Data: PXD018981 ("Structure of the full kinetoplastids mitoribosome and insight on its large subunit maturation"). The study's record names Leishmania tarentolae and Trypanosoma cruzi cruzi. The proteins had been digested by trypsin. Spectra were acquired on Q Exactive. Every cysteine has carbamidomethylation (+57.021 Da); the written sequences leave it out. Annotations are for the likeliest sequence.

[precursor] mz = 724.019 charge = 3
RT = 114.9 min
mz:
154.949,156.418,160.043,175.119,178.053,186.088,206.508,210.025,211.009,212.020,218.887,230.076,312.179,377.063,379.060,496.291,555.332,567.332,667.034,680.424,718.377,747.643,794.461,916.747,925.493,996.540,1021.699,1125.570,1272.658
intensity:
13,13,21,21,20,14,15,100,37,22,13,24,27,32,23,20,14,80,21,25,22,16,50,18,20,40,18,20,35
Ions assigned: 175.119 = y1+; 186.088 = internal AN; 230.076 = b3+; 312.179 = y2+; 496.291 = y4+; 567.332 = y5+; 680.424 = y6+; 794.461 = y7+; 925.493 = y8+; 996.540 = y9+; 1125.570 = y10+; 1272.658 = y11+
Proposed sequence: GDGAANQGQVFEAMNIAAIHR - near certain
Formula: C91H144N30O30S
Residues whose order the peaks leave open: G1-G3, A4-V10, A18-I19